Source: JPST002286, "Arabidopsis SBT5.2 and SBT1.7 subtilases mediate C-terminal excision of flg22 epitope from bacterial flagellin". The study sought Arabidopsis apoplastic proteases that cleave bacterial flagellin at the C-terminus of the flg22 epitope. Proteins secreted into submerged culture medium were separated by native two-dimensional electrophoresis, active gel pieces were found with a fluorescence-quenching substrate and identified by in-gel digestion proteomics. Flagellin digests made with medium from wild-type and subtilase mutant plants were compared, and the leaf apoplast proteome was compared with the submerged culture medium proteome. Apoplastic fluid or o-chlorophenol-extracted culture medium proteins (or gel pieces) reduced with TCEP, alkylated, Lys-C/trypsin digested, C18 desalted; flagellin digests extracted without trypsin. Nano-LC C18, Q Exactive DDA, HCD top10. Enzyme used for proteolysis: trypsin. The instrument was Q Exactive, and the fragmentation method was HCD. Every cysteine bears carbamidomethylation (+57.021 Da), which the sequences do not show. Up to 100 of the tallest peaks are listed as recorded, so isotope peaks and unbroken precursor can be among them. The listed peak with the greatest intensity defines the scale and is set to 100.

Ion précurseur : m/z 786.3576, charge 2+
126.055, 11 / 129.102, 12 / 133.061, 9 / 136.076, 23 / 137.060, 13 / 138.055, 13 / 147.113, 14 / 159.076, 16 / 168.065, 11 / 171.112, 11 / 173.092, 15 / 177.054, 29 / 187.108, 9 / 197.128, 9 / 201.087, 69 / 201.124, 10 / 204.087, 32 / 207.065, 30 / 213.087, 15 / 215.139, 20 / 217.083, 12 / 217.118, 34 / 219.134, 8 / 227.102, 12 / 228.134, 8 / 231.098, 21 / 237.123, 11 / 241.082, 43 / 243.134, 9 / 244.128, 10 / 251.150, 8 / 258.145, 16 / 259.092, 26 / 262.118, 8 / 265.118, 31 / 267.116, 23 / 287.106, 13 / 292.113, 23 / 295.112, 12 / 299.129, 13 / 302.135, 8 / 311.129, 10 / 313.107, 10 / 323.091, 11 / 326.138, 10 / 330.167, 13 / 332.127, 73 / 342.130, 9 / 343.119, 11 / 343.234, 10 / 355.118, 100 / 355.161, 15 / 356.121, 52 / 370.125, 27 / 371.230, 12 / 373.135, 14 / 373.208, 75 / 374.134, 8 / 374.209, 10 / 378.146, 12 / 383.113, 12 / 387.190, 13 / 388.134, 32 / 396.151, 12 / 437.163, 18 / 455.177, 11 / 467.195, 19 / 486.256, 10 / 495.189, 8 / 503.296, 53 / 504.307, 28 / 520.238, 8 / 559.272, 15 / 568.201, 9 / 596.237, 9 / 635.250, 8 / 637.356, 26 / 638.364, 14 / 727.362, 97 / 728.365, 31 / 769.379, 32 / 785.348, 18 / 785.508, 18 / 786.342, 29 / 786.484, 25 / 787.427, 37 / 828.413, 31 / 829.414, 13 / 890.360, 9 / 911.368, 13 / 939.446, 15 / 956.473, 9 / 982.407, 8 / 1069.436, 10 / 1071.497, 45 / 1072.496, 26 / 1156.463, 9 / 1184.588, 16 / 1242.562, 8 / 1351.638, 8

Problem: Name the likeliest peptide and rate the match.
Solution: EEEIDQTPAGEPEK
Assignment confidence: 99%

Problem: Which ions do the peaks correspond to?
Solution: 129.102: y1-H2O, 147.113: y1, 231.098: a2, 241.082: b2-H2O, 258.145: y2-H2O, 259.092: b2, 355.161: internal PAGE, 370.125: b3-H2O, 373.208: y3, 374.209: y3+i, 388.134: b3, 559.272: y5, 727.362: y7, 728.365: y7+i, 828.413: y8, 829.414: y8+i, 939.446: y9-NH3, 956.473: y9, 1071.497: y10, 1072.496: y10+i, 1184.588: y11

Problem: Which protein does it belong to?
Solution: Neurofilament protein-like protein (At3g05900, F4J9K9, Arabidopsis thaliana), residues 56 to 69; it is shared, with other genes numbering 2.

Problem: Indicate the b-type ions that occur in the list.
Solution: b2 and b3.

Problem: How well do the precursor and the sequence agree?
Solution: Error +0.5 ppm vs. calculated m/z 786.3572.

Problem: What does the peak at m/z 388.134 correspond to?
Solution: Identity of m/z 388.134: b3 - the first 3 residues (EEE), charge 1+.